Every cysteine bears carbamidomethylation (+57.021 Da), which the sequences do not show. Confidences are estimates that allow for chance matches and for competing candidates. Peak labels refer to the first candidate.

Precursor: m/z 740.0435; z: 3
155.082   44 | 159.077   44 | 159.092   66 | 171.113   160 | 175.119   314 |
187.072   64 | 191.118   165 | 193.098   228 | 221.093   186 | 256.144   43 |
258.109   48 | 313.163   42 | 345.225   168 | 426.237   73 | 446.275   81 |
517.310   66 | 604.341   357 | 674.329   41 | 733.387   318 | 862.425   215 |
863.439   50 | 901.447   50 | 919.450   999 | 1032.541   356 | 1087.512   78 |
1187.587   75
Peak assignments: 175.119 [y1+] | 345.225 [y3+] | 446.275 [y4+] | 517.310 [y5+] | 604.341 [y6+] | 733.387 [y7+] | 862.425 [y8+] | 919.450 [y9+] | 1032.541 [y10+] | 221.093 [b2+] | 674.329 [b6+] | 1087.512 [b11+] | 901.447 [y9-H2O+] | 193.098 [a2+] | 155.082 [int. GP] | 159.077 [int. TG] | 171.113 [int. IG] | 187.072 [int. GE] | 426.237 [int. PTGAV] | 159.092 [Imm-W]
First choice: GYIGPWSPTGAVLGEESATGIR
P(correct): 0.99
Close rivals: none close
PTMs: none
Elemental formula: C99H152N26O32
Calculated mass: 2217.1066 Da
Intensity explained: 90%
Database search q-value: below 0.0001
Measured neutral mass: 2217.109 Da
Order not shown by the fragments: G1-Y2, I3-W6, S7-A11, G20-I21

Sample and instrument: The analysed material came from Microbacterium sp. Conditions of this sample: strain: HG3. Enzymatic digestion was performed using trypsin. Instrument used: Q Exactive HF.